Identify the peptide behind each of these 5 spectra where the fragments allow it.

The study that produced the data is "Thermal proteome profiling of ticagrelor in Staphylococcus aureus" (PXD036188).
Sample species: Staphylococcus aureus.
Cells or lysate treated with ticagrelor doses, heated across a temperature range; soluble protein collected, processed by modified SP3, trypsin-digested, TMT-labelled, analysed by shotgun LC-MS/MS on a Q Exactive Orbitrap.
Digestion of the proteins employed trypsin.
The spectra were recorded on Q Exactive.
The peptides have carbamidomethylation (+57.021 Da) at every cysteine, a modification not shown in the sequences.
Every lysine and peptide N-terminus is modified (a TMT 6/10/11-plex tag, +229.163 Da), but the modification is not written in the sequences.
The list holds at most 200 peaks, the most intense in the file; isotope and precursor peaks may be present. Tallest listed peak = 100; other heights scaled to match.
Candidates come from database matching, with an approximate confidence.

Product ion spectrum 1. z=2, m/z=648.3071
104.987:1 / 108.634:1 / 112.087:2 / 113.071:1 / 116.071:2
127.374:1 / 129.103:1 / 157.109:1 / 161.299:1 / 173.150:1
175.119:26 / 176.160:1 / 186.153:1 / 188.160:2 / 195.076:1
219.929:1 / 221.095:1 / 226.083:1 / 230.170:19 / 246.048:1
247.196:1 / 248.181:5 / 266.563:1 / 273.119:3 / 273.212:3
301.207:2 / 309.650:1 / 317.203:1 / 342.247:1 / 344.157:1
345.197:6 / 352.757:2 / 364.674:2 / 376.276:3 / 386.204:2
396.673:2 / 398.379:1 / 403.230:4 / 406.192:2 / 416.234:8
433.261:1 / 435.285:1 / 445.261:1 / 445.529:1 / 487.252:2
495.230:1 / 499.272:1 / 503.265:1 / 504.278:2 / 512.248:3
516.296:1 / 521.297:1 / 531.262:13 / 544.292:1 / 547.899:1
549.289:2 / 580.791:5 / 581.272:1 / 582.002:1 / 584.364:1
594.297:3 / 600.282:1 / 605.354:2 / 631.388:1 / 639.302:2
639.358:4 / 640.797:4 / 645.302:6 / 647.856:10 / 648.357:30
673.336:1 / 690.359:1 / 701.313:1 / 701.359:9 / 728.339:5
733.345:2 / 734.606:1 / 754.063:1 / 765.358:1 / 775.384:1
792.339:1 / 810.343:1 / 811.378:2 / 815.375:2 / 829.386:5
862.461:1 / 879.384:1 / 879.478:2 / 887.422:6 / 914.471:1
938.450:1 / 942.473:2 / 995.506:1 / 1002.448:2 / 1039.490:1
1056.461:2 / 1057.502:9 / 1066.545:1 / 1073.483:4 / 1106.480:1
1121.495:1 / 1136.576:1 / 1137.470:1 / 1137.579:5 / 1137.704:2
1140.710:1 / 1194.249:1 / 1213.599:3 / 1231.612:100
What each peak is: 112.087 -> imm. R-NH3; 157.109 -> y1-H2O; 175.119 -> y1; 230.170 -> cleaved tag; 273.119 -> y2-NH3; 317.203 -> a1; 345.197 -> b1; 386.204 -> y3-NH3; 403.230 -> y3; 416.234 -> b2; 487.252 -> y4-NH3; 503.265 -> a3; 504.278 -> y4; 531.262 -> b3; 639.302 -> prec-H2O²⁺; 645.302 -> b4; 701.359 -> y6-CH4SO; 728.339 -> b5-CH4SO; 765.358 -> y6; 792.339 -> b5; 829.386 -> b6-CH4SO; 887.422 -> y8-CH4SO; 942.473 -> b7-CH4SO; 1057.502 -> b8-CH4SO; 1121.495 -> b8
Proposed sequence: DADNM[Oxidation]TLDR
Match probability: 95%
Precursor error: -2.3 ppm | Matched intensity: 35% | Backbone bonds with an ion: 7 of 8 | Order not fixed by the main ion series: L7-D8

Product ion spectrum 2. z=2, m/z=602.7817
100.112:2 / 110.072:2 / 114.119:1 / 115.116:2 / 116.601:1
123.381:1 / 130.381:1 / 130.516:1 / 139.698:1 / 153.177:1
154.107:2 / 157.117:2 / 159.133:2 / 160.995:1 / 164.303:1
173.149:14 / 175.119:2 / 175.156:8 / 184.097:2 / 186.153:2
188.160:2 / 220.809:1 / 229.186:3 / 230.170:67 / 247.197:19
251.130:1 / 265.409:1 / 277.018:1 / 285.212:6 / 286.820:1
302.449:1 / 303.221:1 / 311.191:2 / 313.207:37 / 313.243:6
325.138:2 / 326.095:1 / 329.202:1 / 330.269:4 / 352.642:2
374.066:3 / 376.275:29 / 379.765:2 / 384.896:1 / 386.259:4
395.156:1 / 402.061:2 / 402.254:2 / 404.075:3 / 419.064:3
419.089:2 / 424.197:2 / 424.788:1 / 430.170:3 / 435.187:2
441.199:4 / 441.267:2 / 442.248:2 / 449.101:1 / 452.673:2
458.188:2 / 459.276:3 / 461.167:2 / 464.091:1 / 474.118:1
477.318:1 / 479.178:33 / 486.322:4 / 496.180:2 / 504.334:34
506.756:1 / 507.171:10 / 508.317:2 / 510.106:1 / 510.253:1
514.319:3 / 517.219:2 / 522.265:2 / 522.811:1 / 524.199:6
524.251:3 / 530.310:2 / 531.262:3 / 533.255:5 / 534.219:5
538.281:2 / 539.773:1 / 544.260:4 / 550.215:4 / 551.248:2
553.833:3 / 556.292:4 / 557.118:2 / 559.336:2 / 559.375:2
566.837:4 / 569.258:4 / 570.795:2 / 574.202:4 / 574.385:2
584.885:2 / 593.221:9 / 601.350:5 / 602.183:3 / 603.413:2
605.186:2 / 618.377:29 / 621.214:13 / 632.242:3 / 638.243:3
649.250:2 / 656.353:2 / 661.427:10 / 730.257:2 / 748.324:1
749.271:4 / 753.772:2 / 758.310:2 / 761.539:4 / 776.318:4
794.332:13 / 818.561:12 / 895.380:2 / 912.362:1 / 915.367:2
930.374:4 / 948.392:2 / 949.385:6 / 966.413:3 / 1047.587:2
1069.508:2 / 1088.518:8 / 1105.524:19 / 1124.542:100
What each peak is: none
Proposed sequence: none found

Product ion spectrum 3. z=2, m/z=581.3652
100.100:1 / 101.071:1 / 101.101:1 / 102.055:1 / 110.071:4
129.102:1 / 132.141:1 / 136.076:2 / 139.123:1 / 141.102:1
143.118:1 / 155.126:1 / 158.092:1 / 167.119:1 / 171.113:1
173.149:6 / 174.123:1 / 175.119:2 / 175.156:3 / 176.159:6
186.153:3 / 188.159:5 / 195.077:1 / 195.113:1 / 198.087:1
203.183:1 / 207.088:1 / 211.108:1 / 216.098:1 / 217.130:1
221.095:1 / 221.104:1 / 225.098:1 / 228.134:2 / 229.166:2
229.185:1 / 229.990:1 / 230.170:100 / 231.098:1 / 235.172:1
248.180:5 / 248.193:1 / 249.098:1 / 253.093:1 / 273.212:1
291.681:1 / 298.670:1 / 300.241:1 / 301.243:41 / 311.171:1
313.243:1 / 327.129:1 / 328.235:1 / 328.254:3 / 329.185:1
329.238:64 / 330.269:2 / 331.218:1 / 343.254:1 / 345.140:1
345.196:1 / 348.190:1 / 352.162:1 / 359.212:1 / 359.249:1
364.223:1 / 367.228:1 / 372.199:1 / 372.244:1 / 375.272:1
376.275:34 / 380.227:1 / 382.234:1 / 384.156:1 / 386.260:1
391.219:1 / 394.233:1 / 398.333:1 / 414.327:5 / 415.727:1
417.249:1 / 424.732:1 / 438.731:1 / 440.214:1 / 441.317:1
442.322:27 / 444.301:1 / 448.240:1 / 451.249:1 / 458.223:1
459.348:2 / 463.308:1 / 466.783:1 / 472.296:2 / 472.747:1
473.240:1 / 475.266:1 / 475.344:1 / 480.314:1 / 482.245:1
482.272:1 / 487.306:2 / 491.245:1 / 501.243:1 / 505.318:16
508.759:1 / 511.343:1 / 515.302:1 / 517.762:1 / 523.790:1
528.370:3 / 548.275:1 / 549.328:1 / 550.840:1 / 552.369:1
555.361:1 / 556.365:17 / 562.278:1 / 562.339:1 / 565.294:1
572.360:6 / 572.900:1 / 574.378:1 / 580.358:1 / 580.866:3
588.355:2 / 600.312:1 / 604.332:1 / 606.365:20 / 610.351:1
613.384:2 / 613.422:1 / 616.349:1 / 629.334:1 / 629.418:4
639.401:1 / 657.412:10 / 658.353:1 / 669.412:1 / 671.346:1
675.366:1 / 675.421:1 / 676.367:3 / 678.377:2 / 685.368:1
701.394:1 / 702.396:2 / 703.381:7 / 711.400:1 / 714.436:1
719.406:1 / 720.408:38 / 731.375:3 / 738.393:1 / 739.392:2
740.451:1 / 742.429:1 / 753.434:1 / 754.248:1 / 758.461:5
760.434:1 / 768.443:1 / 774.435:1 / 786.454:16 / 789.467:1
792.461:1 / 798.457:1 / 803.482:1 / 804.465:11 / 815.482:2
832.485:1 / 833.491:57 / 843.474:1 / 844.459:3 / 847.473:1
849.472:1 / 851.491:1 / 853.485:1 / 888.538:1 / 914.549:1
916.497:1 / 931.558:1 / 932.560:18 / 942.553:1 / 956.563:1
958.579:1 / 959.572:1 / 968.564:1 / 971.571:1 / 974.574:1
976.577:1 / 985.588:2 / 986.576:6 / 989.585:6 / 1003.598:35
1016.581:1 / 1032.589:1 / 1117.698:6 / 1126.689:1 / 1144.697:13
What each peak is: none
Proposed sequence: no reliable match

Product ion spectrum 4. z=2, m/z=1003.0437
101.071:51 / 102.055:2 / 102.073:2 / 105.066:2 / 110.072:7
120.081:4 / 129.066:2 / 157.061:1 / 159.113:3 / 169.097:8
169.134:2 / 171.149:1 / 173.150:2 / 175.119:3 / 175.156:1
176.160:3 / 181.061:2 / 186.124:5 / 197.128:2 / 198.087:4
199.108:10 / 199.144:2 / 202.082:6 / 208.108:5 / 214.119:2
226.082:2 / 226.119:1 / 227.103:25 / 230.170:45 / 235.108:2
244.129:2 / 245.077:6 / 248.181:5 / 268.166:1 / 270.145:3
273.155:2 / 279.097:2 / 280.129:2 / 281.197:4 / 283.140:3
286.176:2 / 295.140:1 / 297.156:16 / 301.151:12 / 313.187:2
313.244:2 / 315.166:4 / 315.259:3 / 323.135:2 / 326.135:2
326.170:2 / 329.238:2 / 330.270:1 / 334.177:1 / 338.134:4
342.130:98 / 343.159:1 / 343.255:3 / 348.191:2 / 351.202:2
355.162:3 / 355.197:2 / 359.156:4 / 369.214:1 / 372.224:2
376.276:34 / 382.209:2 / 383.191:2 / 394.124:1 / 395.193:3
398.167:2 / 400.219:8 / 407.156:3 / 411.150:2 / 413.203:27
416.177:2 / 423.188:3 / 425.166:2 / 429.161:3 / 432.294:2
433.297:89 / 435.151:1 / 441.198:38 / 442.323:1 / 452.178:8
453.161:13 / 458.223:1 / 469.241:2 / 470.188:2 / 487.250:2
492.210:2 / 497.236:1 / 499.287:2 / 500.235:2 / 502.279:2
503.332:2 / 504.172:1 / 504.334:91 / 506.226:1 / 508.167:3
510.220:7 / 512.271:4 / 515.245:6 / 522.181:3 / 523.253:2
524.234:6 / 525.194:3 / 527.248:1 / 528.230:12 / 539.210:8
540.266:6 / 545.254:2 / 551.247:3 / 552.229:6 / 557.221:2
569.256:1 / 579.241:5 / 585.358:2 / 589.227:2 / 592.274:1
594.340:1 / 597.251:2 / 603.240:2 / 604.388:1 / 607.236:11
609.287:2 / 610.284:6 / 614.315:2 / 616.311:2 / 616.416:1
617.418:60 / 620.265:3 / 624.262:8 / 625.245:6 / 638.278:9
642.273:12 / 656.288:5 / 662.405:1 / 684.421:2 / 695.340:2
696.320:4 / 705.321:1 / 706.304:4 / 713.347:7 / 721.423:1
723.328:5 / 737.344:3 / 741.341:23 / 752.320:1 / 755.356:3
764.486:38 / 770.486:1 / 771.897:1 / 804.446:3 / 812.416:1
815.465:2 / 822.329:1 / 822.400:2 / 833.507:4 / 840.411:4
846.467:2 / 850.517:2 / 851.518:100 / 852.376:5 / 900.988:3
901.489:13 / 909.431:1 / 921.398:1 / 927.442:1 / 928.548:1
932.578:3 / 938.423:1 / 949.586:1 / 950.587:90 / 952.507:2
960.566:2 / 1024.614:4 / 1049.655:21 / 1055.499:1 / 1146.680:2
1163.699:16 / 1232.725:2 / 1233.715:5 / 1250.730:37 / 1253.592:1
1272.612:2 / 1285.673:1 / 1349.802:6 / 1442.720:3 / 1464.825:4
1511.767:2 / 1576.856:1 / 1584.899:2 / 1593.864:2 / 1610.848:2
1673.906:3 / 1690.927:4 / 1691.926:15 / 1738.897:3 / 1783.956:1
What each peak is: none
Proposed sequence: no reliable match

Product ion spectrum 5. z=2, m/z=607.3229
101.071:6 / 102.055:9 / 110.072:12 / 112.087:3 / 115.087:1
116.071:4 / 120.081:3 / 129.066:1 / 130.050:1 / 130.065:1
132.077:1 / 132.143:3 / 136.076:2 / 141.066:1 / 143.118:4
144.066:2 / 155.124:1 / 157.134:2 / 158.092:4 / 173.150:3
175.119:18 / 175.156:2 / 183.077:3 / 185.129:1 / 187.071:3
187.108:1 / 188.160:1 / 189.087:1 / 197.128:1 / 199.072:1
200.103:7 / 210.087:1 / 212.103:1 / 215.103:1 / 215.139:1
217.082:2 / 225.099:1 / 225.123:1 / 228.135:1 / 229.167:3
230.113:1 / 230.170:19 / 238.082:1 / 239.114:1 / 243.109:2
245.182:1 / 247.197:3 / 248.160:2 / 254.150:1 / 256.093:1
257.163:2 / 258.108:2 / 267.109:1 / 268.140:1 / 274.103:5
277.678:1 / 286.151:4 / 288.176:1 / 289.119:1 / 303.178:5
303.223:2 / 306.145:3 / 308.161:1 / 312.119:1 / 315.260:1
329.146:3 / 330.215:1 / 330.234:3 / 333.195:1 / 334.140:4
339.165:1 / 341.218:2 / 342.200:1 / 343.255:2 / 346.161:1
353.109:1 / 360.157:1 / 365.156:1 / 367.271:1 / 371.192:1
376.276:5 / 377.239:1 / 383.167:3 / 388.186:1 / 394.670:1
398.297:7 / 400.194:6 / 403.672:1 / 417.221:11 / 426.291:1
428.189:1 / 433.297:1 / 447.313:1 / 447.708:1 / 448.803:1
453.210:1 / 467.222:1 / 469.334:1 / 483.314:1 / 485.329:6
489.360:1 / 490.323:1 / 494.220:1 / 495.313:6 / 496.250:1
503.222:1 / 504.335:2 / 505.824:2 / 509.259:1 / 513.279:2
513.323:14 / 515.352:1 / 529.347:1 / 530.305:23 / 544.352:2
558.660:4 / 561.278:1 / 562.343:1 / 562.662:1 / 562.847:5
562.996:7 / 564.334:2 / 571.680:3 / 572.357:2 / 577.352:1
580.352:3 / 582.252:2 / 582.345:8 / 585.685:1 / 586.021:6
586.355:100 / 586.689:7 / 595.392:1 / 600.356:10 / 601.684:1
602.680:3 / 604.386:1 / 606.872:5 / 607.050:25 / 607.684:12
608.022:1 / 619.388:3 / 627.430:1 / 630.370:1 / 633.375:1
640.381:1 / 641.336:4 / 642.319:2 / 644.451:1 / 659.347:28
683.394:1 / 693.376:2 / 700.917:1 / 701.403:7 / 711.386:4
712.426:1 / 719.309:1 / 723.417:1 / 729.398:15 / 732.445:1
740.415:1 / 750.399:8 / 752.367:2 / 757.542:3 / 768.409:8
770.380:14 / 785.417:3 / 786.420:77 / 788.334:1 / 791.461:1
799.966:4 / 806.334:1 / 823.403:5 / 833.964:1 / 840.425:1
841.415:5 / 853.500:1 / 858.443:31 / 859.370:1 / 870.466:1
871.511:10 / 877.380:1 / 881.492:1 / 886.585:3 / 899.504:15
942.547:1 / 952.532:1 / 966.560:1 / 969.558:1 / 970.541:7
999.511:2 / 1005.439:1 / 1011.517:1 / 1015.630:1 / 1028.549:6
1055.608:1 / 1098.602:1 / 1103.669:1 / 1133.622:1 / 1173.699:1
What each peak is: none
Proposed sequence: none found